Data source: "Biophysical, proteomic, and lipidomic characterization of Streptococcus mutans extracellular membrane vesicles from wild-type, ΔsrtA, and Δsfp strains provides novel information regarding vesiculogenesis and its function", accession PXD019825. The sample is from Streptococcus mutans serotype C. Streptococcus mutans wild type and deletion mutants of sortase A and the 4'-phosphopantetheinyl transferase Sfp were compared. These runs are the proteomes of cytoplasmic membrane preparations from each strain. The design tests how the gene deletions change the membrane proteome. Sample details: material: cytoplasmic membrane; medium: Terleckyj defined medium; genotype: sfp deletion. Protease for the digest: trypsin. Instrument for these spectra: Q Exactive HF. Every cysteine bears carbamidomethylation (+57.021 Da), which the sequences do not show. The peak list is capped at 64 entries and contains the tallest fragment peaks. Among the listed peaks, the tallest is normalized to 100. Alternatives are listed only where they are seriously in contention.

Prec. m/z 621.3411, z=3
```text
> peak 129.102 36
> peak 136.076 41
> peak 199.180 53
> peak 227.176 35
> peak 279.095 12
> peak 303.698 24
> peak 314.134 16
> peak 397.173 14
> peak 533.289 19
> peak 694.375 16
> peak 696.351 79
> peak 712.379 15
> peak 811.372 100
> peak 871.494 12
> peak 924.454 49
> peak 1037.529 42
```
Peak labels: 533.289: y4, 696.351: y5, 811.372: y6, 924.454: y7, 1037.529: y8, 227.176: b2, 712.379: b7, 694.375: b7-H2O, 199.180: a2, 279.095: internal DY, 314.134: internal PDT, 136.076: immonium Y
First choice: IIAPDTTILIDYMLNR
Certainty: probable
Could also be: none close
Mods: none; Formula: C84H140N20O25S; Calculated monoisotopic mass: 1861.0019 Da; Precursor mass error: -0.2 ppm; Matched intensity: 85%; Bond coverage: 7 of 15; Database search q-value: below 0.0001; Precursor neutral mass: 1861.001 Da; Stretches of unproven order: A3-T7, M13-R16